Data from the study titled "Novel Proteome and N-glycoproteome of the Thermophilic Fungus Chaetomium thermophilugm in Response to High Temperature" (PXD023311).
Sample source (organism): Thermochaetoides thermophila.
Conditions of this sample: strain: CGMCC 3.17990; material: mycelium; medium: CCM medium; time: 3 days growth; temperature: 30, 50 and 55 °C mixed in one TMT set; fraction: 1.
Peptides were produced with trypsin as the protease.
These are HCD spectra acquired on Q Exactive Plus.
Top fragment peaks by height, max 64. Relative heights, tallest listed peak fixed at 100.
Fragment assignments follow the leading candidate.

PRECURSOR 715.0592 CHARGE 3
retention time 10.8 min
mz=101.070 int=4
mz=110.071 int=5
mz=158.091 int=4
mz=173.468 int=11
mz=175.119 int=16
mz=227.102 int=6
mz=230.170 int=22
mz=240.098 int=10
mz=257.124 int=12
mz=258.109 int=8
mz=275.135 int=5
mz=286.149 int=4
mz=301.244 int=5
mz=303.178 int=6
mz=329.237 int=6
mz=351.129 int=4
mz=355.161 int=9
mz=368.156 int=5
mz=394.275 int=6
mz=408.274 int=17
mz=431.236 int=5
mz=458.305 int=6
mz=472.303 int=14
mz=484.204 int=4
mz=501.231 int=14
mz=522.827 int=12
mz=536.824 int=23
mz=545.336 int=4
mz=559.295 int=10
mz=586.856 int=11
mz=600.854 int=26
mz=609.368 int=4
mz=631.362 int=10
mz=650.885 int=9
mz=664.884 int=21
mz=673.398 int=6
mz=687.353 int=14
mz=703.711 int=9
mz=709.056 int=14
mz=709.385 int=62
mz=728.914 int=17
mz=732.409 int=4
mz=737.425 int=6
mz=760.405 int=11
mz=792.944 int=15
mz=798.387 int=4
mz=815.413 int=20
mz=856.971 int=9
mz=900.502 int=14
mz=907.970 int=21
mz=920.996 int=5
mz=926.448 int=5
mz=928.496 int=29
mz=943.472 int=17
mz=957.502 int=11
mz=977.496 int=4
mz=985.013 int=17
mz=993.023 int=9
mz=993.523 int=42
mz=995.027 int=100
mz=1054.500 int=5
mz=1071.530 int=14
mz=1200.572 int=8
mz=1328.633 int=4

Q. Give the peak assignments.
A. 175.119 -> y1, 303.178 -> y2, 431.236 -> y3, 559.295 -> y4, 687.353 -> y5, 815.413 -> y6, 943.472 -> y7, 1071.530 -> y8, 1200.572 -> y9, 1328.633 -> y10, 907.970 -> y12++, 329.237 -> b1, 408.274 -> b3++, 472.303 -> b4++, 536.824 -> b5++, 600.854 -> b6++, 664.884 -> b7++, 728.914 -> b8++, 792.944 -> b9++, 856.971 -> b10++, 920.996 -> b11++, 158.091 -> y1-NH3, 286.149 -> y2-NH3, 798.387 -> y6-NH3, 926.448 -> y7-NH3, 1054.500 -> y8-NH3, 301.244 -> a1, 709.056 -> precursor-H2O+++, 709.385 -> precursor-NH3+++, 240.098 -> int EQ-H2O, 257.124 -> int QQ, 258.109 -> int EQ, 101.070 -> immonium Q, 230.170 -> tag ion

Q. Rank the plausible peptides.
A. {"[TMT6plex]-VK[TMT6plex]EQEQQQQQQQR": "secure, 99%"}

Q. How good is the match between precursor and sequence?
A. Calculated m/z 715.0589 implies an error of +0.5 ppm.

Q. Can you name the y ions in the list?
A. y1, y2, y3, y4, y5, y6, y7, y8, y9, y10 and y12.

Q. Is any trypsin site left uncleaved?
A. Missed cleavages: 1; C-terminal to K2.

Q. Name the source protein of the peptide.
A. Sacsin/Nov domain-containing protein (CTHT_0067550, G0SGU0, Chaetomium thermophilum), residues 1443 to 1455.